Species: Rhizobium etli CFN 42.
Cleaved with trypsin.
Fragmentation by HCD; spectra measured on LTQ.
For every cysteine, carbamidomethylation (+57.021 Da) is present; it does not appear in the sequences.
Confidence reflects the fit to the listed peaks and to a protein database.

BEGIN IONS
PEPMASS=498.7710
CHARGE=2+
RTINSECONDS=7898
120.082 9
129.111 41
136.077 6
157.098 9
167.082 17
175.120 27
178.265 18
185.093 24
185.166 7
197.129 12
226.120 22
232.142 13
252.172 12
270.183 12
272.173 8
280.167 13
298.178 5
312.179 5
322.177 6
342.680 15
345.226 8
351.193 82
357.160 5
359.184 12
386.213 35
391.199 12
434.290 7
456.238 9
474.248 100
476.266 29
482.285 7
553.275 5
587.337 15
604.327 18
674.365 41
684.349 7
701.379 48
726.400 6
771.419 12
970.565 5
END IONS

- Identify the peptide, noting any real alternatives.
  (pyro)-QAIPQMIGR, probability 99%

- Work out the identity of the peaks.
  175.120 (y1+), 232.142 (y2+), 342.680 (y6-NH3++), 345.226 (y3+), 351.193 (y6++), 357.160 (int. PQM), 476.266 (y4+), 604.327 (y5+), 684.349 (y6-NH3+), 701.379 (y6+)

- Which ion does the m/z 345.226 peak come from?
  m/z 345.226 corresponds to y3+, i.e. the last 3 residues (IGR), charge 1+.